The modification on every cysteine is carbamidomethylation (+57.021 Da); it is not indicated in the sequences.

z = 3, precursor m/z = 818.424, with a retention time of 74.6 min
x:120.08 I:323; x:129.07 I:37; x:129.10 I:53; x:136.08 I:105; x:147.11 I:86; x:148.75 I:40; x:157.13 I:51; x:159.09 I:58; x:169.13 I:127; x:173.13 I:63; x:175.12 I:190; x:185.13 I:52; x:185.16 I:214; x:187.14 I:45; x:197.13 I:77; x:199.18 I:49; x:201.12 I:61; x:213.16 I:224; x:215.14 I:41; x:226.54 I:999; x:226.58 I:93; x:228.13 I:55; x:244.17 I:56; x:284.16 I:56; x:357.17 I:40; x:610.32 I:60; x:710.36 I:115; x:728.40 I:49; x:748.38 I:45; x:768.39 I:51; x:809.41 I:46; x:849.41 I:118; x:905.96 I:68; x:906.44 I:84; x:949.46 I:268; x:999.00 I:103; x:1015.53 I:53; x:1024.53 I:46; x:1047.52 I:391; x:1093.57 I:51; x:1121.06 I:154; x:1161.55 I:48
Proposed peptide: IVFPVSIYDAENRQQSFGQVR
Match confidence: high, 90%
Other possibilities: nothing close
Intensity explained: 56%; Bonds covered: 9 of 20; Neutral mass: 2452.250 Da; Residues whose order the peaks leave open: I1-V2, Y8-D9, A10-E11, N12-V20
Assigned peaks: {"Imm-F": 120.08, "Imm-Y": 136.08, "int. PV-CO": 169.13, "int. SI-CO": 173.13, "y1": 175.12, "a2": 185.16, "int. PV": 197.13, "int. SI": 201.12, "b2": 213.16, "int. QV": 228.13, "int. PVS": 284.16, "y10²⁺": 610.32, "y12²⁺": 710.36, "y14²⁺": 849.41, "y15²⁺": 905.96, "y16²⁺": 949.46, "y17²⁺": 999.00, "y18²⁺": 1047.52, "y19²⁺": 1121.06}

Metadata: Protein digestion was performed with trypsin. MS instrument: Orbitrap Exploris 480 | fragmentation: HCD.